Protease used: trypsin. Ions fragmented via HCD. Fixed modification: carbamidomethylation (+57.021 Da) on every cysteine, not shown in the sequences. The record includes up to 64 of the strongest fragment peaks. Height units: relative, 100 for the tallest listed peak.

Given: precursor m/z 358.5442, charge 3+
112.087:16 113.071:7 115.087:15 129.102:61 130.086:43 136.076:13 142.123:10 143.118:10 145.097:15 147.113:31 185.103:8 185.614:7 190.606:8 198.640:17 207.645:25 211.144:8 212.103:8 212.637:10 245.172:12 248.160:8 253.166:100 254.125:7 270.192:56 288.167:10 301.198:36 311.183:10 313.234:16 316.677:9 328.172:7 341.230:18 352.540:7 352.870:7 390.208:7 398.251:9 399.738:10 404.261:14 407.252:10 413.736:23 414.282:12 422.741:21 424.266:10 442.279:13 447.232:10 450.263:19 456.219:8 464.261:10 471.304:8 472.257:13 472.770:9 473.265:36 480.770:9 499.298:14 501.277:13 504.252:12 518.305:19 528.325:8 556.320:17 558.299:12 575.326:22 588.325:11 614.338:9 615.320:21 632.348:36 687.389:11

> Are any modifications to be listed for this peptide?
Modifications to report: none.

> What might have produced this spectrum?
{"LRATGGNRTK": "99%"}

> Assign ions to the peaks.
  147.113 y1 +K
  248.160 y2 +T
  404.261 y3 +R
  518.305 y4 +N
  575.326 y5 +G
  288.167 y5++
  632.348 y6 +G
  316.677 y6++
  480.770 y9++ +RAT
  270.192 b2 +LR
  341.230 b3 +A
  442.279 b4 +T
  499.298 b5 +G
  556.320 b6 +G
  413.736 b8++ +NR
  464.261 b9++ +T
  129.102 y1-H2O
  130.086 y1-NH3
  501.277 y4-NH3
  558.299 y5-NH3
  614.338 y6-H2O
  615.320 y6-NH3
  472.257 y9-NH3++
  253.166 b2-NH3
  424.266 b4-H2O
  212.637 b4-H2O++
  313.234 a3
  414.282 a4
  471.304 a5
  528.325 a6
  352.540 prec-H2O+++
  352.870 prec-NH3+++
  328.172 internal GNR
  112.087 imm. R-NH3

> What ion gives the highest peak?
For m/z 253.166, the assignment is b2-NH3: the first 2 residues (LR), charge 1+ after loss of ammonia.

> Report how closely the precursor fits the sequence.
The theoretical m/z is 358.5440, which gives an error of +0.6 ppm.

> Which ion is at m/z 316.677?
mz=316.677; ion=y6++; description=the last 6 residues (GGNRTK), charge 2+